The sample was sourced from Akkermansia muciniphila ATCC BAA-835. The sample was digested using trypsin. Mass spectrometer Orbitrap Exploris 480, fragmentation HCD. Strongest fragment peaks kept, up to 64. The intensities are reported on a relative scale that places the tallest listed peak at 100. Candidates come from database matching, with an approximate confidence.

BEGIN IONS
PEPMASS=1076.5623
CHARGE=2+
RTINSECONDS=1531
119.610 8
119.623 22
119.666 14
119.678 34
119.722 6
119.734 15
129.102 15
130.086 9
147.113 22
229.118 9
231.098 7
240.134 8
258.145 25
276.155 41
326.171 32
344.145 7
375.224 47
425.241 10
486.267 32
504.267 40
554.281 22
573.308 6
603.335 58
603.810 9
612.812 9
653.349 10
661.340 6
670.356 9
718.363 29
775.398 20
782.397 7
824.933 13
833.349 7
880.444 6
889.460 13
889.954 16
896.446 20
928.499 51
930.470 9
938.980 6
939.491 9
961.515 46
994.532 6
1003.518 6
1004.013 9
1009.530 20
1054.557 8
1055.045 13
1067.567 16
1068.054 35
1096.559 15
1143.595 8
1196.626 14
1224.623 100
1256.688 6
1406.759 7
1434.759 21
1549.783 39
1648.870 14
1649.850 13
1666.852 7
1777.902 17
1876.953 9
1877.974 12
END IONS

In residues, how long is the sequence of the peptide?
It contains 19 residues.

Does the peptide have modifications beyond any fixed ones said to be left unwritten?
No, nothing to report.

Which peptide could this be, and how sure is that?
- TEVRPSPELSQPIDVEVEK (very high, 99%)

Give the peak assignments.
y_1-H2O	129.102
y_1-NH3	130.086
y_1	147.113
int EV	229.118
b_2	231.098
y_2-H2O	258.145
y_2	276.155
int PID	326.171
int DVE	344.145
y_3	375.224
int PIDV	425.241
b_4	486.267
y_4	504.267
int PIDVE	554.281
y_5	603.335
b_11-H2O²⁺	603.810
b_11²⁺	612.812
int PIDVEV	653.349
b_12²⁺	661.340
b_6	670.356
y_6	718.363
b_14²⁺	775.398
b_15²⁺	824.933
b_16-H2O²⁺	880.444
b_16²⁺	889.460
b_16²⁺+i	889.954
b_8	896.446
y_8	928.499
b_17-NH3²⁺	930.470
b_17²⁺	938.980
b_17²⁺+i	939.491
y_17²⁺	961.515
b_18²⁺	1003.518
b_18²⁺+i	1004.013
b_9	1009.530
prec-H2O²⁺	1067.567
prec-NH3²⁺	1068.054
b_10	1096.559
y_10	1143.595
a_11	1196.626
b_11	1224.623
y_11	1256.688
a_13	1406.759
b_13	1434.759
b_14	1549.783
b_15	1648.870
y_15	1666.852
b_16	1777.902
b_17	1876.953

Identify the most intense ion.
The m/z 1224.623 peak is b_11, meaning the first 11 residues (TEVRPSPELSQ), charge 1+.

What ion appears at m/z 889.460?
m/z 889.460 is labelled b_16²⁺, which refers to the first 16 residues (TEVRPSPELSQPIDVE), charge 2+.